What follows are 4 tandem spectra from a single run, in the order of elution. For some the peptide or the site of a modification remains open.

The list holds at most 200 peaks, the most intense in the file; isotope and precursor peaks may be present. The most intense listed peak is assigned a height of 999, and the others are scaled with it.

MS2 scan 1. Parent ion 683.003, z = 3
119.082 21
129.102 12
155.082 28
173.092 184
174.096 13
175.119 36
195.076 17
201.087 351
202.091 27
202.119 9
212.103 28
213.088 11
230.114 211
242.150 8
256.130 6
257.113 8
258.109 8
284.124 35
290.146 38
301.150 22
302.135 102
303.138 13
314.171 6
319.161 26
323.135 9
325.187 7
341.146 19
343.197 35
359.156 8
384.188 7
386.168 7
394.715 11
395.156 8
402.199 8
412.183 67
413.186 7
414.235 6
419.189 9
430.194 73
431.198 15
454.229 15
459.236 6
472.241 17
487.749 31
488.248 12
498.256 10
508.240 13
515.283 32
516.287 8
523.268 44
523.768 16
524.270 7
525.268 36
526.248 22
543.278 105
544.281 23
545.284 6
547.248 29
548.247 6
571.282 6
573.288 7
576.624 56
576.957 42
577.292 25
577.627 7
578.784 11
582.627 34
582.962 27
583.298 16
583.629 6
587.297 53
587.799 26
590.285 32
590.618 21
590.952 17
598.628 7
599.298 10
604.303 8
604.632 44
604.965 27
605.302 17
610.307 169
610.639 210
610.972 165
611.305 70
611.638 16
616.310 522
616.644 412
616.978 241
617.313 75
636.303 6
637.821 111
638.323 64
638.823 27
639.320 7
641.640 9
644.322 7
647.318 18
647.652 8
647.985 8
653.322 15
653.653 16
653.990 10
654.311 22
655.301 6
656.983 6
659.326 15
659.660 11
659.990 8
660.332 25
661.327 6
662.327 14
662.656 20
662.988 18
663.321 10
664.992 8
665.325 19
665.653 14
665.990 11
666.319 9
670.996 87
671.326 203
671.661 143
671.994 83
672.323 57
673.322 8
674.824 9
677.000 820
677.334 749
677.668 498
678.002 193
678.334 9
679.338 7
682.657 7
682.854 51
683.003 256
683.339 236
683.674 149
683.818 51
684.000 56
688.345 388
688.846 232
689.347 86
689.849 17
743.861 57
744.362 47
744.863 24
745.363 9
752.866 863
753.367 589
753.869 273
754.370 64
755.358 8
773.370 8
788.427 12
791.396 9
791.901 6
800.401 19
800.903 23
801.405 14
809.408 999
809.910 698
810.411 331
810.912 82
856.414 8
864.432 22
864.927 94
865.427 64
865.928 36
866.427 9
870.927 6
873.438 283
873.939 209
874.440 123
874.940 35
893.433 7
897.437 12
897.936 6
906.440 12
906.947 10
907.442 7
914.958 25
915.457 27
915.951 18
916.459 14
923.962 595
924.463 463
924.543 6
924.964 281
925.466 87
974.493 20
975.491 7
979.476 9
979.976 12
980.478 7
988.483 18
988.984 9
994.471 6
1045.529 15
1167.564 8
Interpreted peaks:
- y14(2+), 809.408
- y13(2+), 752.866
- parent-H2O(3+), 677.000
- parent-H2O(3+) isotope, 677.334
- y14(2+) isotope, 809.910
- y16(2+), 923.962
- y13(2+) isotope, 753.367
- y16(3+), 616.310
- parent-H2O(3+) 2nd isotope, 677.668
- y16(2+) isotope, 924.463
- y16(3+) isotope, 616.644
- y12(2+), 688.345
- b2, 201.087
- y14(2+) 2nd isotope, 810.411
- y15(2+), 873.438
- y16(2+) 2nd isotope, 924.964
- y13(2+) 2nd isotope, 753.869
- parent(3+), 683.003
- y16(3+) 2nd isotope, 616.978
- parent(3+) isotope, 683.339
- y12(2+) isotope, 688.846
- int(TQ), 230.114
- y15(2+) isotope, 873.939
- parent-H2O(3+) 3rd isotope, 678.002
- a2, 173.092
- parent(3+) 2nd isotope, 683.674
- y15(2+) 2nd isotope, 874.440
- y11(2+), 637.821
- b5, 543.278
- b3, 302.135
- y15-NH3(2+), 864.927
- y16(2+) 3rd isotope, 925.466
- y12(2+) 2nd isotope, 689.347
- y14(2+) 3rd isotope, 810.912
- y16(3+) 3rd isotope, 617.313
- b4, 430.194
- b4-H2O, 412.183
- y15-NH3(2+) isotope, 865.427
- y13(2+) 3rd isotope, 754.370
- y11(2+) isotope, 638.323
- y13-H2O(2+), 743.861
- y10(2+), 587.297
- y13-H2O(2+) isotope, 744.362
- y9(2+), 523.268
- y2, 290.146
- b5-H2O, 525.268
- y15-NH3(2+) 2nd isotope, 865.928
- y1, 175.119
- b3-H2O, 284.124
- int(TQL), 343.197
- y15(2+) 3rd isotope, 874.940
- y15(3+), 582.627
- a5, 515.283
- y8(2+), 487.749
- y4, 547.248
- int(TQ-H2O), 212.103
- b2 isotope, 202.091
- y16-H2O(2+) isotope, 915.457
- y15(3+) isotope, 582.962
- y11(2+) 2nd isotope, 638.823
- y10(2+) isotope, 587.799
- y16-H2O(2+), 914.958
- y5, 660.332
- y13-H2O(2+) 2nd isotope, 744.863
- b5 isotope, 544.281
- y14-H2O(2+) isotope, 800.903
- y15-H2O(2+), 864.432
- b6-H2O, 654.311
- b5-NH3, 526.248
- int(TQA), 301.150
- y8, 974.493
- y14-H2O(2+), 800.401
- int(ETQ-H2O), 341.146
- y16-H2O(2+) 2nd isotope, 915.951
- y17(2+), 988.483
- int(ETQL), 472.241
- y12(2+) 3rd isotope, 689.849
- y9(2+) isotope, 523.768
- y15(3+) 2nd isotope, 583.298
- y17(3+), 659.326
- b4 isotope, 431.198
- y9, 1045.529
- y16-H2O(2+) 3rd isotope, 916.459
- y14-H2O(2+) 2nd isotope, 801.405
- b3 isotope, 303.138
- a2 isotope, 174.096
- y6, 788.427
- y17-NH3(2+), 979.976
- y8(2+) isotope, 488.248
- y6(2+), 394.715
- y17(3+) isotope, 659.660
- y10-NH3(2+), 578.784
- y17(2+) isotope, 988.984
- y15-NH3(2+) 3rd isotope, 866.427
- y3, 419.189
- y17-H2O(2+), 979.476
- y13-H2O(2+) 3rd isotope, 745.363
- int(TQ-CO), 202.119
- y17(3+) 2nd isotope, 659.990
- int(ETQ), 359.156
- a4, 402.199
- a5 isotope, 516.287
- b8-H2O, 856.414
- int(QE), 258.109
- int(QL), 242.150
- b7-H2O, 755.358
- b7, 773.370
- int(QAGE), 386.168
- y8 isotope, 975.491
- y17-NH3(2+) isotope, 980.478
- y9(2+) 2nd isotope, 524.270
- b4-H2O isotope, 413.186
- int(TQL-H2O), 325.187
- y11(2+) 3rd isotope, 639.320
- y4 isotope, 548.247
- y15(3+) 3rd isotope, 583.629
- y7(2+), 459.236
- b5 2nd isotope, 545.284
- b16-NH3(2+), 870.927
Peptide matches: {"AETQLETTQAGEKIQEDR": 0.99}

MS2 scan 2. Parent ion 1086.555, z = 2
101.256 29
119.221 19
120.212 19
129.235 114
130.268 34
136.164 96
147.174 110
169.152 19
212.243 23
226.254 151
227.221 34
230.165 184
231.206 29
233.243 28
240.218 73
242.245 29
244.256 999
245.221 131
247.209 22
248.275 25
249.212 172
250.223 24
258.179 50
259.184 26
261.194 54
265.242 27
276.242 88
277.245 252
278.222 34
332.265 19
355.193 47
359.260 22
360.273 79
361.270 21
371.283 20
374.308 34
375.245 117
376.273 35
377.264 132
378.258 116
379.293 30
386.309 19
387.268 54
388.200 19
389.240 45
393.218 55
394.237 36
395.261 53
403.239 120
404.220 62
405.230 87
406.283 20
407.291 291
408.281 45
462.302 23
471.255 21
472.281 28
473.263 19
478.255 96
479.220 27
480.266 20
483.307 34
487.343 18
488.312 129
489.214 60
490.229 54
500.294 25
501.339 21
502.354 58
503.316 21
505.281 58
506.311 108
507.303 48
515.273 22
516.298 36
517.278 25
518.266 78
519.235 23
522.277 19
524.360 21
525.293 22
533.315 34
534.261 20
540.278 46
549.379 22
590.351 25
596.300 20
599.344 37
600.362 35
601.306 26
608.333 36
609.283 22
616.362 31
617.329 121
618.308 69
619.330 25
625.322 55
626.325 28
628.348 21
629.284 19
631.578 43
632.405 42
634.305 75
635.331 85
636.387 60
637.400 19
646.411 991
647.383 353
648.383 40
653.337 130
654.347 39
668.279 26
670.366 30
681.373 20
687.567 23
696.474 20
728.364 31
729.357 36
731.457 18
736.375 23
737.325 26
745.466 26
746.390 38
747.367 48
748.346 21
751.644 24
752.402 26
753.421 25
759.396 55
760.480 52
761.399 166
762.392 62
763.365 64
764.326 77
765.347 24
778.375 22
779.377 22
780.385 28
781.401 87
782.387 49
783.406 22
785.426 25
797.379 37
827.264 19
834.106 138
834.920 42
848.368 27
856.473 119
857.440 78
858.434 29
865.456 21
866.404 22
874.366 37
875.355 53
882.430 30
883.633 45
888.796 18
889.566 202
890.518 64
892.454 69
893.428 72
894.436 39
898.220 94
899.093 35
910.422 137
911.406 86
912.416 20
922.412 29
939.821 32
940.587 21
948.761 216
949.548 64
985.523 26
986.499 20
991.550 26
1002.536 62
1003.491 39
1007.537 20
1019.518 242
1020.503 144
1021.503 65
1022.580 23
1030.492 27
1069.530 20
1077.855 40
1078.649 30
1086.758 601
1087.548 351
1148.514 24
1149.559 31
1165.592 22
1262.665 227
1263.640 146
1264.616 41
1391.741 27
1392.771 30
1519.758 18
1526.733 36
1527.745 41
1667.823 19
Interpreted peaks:
- y11, 1262.665
- b7, 910.422
- y4, 478.255
- b6-H2O, 763.365
- y9, 1002.536
- b12 isotope, 1527.745
- b12, 1526.733
- a7, 882.430
- y9-NH3, 985.523
- y10, 1165.592
- y13, 1519.758
Peptide matches: {"LYTQFQEPYLKDPAAYPK": 0.60}

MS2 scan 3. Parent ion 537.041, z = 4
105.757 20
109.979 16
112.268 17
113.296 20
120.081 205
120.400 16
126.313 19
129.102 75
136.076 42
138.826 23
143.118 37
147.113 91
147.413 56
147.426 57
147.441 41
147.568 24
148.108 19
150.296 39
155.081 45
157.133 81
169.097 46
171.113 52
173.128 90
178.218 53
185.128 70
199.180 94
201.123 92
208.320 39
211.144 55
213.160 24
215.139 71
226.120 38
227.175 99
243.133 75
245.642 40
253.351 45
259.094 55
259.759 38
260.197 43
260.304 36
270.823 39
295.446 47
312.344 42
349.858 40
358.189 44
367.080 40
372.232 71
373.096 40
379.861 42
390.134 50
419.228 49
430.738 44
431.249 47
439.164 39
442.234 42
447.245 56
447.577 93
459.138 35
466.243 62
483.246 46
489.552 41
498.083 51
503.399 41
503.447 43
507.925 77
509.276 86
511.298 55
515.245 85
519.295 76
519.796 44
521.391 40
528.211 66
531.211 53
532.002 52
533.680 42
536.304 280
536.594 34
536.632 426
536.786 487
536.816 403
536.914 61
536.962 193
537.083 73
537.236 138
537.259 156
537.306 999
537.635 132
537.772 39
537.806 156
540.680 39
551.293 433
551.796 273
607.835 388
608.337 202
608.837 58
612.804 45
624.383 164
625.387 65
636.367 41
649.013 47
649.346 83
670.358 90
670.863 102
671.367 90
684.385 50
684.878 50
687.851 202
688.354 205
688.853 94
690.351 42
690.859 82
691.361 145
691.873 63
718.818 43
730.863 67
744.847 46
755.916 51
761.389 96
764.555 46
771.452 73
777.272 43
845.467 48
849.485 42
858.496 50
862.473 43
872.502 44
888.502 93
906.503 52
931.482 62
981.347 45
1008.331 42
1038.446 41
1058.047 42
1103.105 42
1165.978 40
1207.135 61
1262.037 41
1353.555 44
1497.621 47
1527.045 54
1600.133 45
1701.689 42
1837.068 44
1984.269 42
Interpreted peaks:
- b10(2+), 551.293
- y10(2+), 607.835
- b10(2+) isotope, 551.796
- imm. F, 120.081
- y11(2+) isotope, 688.354
- y11(2+), 687.851
- y10(2+) isotope, 608.337
- b6, 624.383
- y12(2+), 761.389
- y11(2+) 2nd isotope, 688.853
- b2, 201.123
- y1, 147.113
- a2, 173.128
- y16(3+) isotope, 649.346
- y12(3+), 507.925
- y1-H2O, 129.102
- b7, 771.452
- b6 isotope, 625.387
- b8(2+), 466.243
- b8, 931.482
- y10(2+) 2nd isotope, 608.837
- b5, 511.298
- y16(3+), 649.013
Peptide matches: {"SIRPGIFC[+57.0215]IGVDLNRNWK": 0.90}

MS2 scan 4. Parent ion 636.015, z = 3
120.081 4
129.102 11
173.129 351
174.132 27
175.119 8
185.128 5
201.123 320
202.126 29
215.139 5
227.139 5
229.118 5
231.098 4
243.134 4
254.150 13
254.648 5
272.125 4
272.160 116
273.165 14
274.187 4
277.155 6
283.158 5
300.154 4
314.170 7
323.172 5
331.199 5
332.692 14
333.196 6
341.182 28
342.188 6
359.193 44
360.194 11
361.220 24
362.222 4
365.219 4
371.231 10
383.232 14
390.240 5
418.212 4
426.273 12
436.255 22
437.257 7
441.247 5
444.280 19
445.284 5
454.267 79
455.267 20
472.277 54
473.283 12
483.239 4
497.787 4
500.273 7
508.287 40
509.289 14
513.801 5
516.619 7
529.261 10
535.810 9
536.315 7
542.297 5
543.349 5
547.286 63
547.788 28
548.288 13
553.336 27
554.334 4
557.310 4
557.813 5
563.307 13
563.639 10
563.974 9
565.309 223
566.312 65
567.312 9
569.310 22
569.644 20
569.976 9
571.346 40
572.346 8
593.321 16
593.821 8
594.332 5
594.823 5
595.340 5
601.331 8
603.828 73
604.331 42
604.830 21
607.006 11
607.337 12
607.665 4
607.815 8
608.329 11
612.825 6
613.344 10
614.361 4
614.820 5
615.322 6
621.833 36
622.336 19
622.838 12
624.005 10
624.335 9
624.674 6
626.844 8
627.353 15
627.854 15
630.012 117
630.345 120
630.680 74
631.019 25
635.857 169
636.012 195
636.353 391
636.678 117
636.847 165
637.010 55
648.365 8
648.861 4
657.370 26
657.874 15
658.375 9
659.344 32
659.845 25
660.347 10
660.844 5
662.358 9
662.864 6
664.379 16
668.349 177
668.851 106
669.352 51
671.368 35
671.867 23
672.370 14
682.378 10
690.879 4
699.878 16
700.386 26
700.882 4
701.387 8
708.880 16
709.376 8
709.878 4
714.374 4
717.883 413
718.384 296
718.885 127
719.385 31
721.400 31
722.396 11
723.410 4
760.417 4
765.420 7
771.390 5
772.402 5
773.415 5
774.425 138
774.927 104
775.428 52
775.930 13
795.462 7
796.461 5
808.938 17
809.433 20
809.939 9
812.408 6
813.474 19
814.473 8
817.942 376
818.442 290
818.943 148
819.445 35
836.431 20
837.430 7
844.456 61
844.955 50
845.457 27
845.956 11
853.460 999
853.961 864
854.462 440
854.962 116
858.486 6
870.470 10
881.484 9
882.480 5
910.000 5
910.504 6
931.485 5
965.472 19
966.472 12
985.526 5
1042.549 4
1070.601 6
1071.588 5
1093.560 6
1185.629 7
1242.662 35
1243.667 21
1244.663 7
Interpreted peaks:
- y16(2+), 853.460
- y16(2+) isotope, 853.961
- y16(2+) 2nd isotope, 854.462
- y13(2+), 717.883
- y15(2+), 817.942
- a2, 173.129
- b2, 201.123
- y13(2+) isotope, 718.384
- y15(2+) isotope, 818.442
- y5, 565.309
- parent(3+), 636.012
- y12(2+), 668.349
- y15(2+) 2nd isotope, 818.943
- y14(2+), 774.425
- y13(2+) 2nd isotope, 718.885
- parent-H2O(3+) isotope, 630.345
- parent-H2O(3+), 630.012
- b3, 272.160
- y16(2+) 3rd isotope, 854.962
- y12(2+) isotope, 668.851
- y14(2+) isotope, 774.927
- b5-H2O, 454.267
- parent-H2O(3+) 2nd isotope, 630.680
- y11(2+), 603.828
- y5 isotope, 566.312
- y10(2+), 547.286
- y16-H2O(2+), 844.456
- b5, 472.277
- y14(2+) 2nd isotope, 775.428
- y12(2+) 2nd isotope, 669.352
- y16-H2O(2+) isotope, 844.955
- b4, 359.193
- y11(2+) isotope, 604.331
- b6, 571.346
- y4, 508.287
- b12(2+), 621.833
- y15(2+) 3rd isotope, 819.445
- b12, 1242.662
- b13(2+), 671.368
- y12-H2O(2+), 659.344
- y13(2+) 3rd isotope, 719.385
- y7, 721.400
- b2 isotope, 202.126
- b4-H2O, 341.182
- y10(2+) isotope, 547.788
- a2 isotope, 174.132
- y16-H2O(2+) 2nd isotope, 845.457
- b6-H2O, 553.336
- b7, 700.386
- y12-H2O(2+) isotope, 659.845
- parent-H2O(3+) 3rd isotope, 631.019
- y3, 361.220
- b13(2+) isotope, 671.867
- y16(3+), 569.310
- b12 isotope, 1243.667
- y11(2+) 2nd isotope, 604.830
- y8, 836.431
- y15-NH3(2+), 809.433
- y16(3+) isotope, 569.644
- b5-H2O isotope, 455.267
- b12(2+) isotope, 622.336
- a5, 444.280
- b8, 813.474
- y9, 965.472
- y15-H2O(2+), 808.938
- b11(2+), 593.321
- y13-H2O(2+), 708.880
- b14(2+), 699.878
- y6, 664.379
- b13(2+) 2nd isotope, 672.370
- y6(2+), 332.692
- b3 isotope, 273.165
- y4 isotope, 509.289
- y14(2+) 3rd isotope, 775.930
- y10(2+) 2nd isotope, 548.288
- b3-H2O, 254.150
- y17(3+) isotope, 607.337
- y9 isotope, 966.472
- b5 isotope, 473.283
- b12(2+) 2nd isotope, 622.838
- y17(3+), 607.006
- b4 isotope, 360.194
- y16-H2O(2+) 3rd isotope, 845.956
- b7-H2O, 682.378
- int(EIK), 371.231
- y12-H2O(2+) 2nd isotope, 660.347
- y5 2nd isotope, 567.312
- b10(2+), 535.810
- y16(3+) 2nd isotope, 569.976
- b13-H2O(2+), 662.358
- y15-NH3(2+) isotope, 809.939
- b6 isotope, 572.346
- y13-H2O(2+) isotope, 709.376
- b11(2+) isotope, 593.821
- b7 isotope, 701.387
- y1, 175.119
- b8 isotope, 814.473
- int(EIKE), 500.273
- b10(2+) isotope, 536.315
- y8 isotope, 837.430
- b12 2nd isotope, 1244.663
- b8-H2O, 795.462
- b11, 1185.629
- y14-H2O(2+), 765.420
- b13-H2O(2+) isotope, 662.864
- b12-H2O(2+), 612.825
- b10, 1070.601
- y10, 1093.560
- b4-H2O isotope, 342.188
- y17(2+) isotope, 910.504
- y6(2+) isotope, 333.196
- y17(2+), 910.000
- y12-H2O(2+) 3rd isotope, 660.844
- b15(2+), 773.415
- a4, 331.199
- int(LA), 185.128
- a5 isotope, 445.284
- a6, 543.349
- int(VE), 229.118
- b8-H2O isotope, 796.461
- int(EI-CO), 215.139
- y5(2+), 283.158
- y4(2+), 254.648
- y2, 274.187
- imm. F, 120.081
- y9(2+), 483.239
- int(DGV), 272.125
- b14-H2O(2+), 690.879
- b6-H2O isotope, 554.334
- y13-H2O(2+) 2nd isotope, 709.878
- y3 isotope, 362.222
- int(EI), 243.134
Peptide matches: {"SLASLVEIKEDGVGFSVR": 0.99}

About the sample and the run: Fragmentation | HCD. Material: synthetic peptides.